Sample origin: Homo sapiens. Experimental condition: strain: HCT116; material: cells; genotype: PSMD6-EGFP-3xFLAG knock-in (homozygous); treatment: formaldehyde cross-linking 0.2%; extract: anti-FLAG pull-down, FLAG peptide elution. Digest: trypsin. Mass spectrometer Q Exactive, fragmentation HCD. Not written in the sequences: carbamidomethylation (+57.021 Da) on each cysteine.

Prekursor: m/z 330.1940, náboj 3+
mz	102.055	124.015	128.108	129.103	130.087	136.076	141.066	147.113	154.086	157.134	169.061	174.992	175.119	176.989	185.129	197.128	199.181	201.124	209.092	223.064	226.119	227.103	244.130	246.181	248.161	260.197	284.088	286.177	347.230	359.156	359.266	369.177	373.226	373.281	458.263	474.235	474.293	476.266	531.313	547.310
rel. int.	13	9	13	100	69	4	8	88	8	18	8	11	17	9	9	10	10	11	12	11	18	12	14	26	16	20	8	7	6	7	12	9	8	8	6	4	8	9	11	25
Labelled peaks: 102.055 imm(E), 129.103 y1-H2O, 130.087 y1-NH3, 147.113 y1, 226.119 b2-H2O, 227.103 b2-NH3, 244.130 b2, 260.197 y2, 359.156 b3, 373.226 y6(2+), 373.281 y3
Top hit: DKDKELLK 99%
Elemental formula: C43H77N11O15; Precursor error: +0.1 ppm; Backbone bonds with an ion: 5 of 7; Protein: Ubiquitin-like domain-containing CTD phosphatase 1 (UBLCP1, Q8WVY7); Location: 279-286; Precursor neutral mass: 987.560 Da